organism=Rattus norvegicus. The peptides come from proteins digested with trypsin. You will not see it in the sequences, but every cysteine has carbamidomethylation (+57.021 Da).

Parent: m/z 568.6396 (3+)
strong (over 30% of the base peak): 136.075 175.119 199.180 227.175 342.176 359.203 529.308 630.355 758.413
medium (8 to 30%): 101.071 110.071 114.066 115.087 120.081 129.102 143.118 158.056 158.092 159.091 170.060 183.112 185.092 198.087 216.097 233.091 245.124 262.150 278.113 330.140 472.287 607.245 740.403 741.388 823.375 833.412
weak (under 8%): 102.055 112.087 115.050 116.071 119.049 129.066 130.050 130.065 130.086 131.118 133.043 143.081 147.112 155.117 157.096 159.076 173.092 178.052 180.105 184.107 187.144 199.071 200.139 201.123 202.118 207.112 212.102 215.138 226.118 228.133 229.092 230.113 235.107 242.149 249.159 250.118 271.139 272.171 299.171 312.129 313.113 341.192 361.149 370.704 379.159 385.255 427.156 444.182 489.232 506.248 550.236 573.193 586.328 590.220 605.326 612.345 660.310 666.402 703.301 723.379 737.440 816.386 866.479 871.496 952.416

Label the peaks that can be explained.
y1 +R at 175.12; y2 +S at 262.15; y3 +P at 359.20; y3(2+) at 180.11; y4 +I at 472.29; y5 +G at 529.31; y6 +T at 630.36; y7 +Q at 758.41; y8 +L at 871.50; b2 +LI at 227.18; b5 +YNT at 605.33; b7 +NN at 833.41; y1-17 at 158.09; y2-17 at 245.12; y3-18 at 341.19; y3-17 at 342.18; y4-17(2+) at 228.13; y6-18 at 612.35; y7-18 at 740.40; y7-17 at 741.39; y7-18(2+) at 370.70; b7-17 at 816.39; a2 at 199.18; int. PS-28 at 157.10; int. TG at 159.08; int. PS at 185.09; int. NT-18 at 198.09; int. QT-28 at 202.12; int. QT-18 at 212.10; int. NT at 216.10; int. NN at 229.09; int. QT at 230.11; int. LQ at 242.15; int. YN-28 at 250.12; int. YN at 278.11; int. NTN-18 at 312.13; int. NTN at 330.14; int. YNT-18 at 361.15; int. YNT at 379.16; int. NTNN at 444.18; immonium Q at 101.07; immonium R-17 at 112.09; immonium Y at 136.08

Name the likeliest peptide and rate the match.
LIYNTNNLQTGIPSR (almost certain, 99%)

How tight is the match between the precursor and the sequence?
Error -1.9 ppm vs. calculated m/z 568.6407.

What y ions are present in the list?
y1, y2, y3, y4, y5, y6, y7 and y8.

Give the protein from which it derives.
Ig-like domain-containing protein (A0ABK0LJ33), residues 50 to 64 (shared; other genes: 5).

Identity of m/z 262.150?
m/z 262.150: y2, the last 2 residues (SR), charge 1+.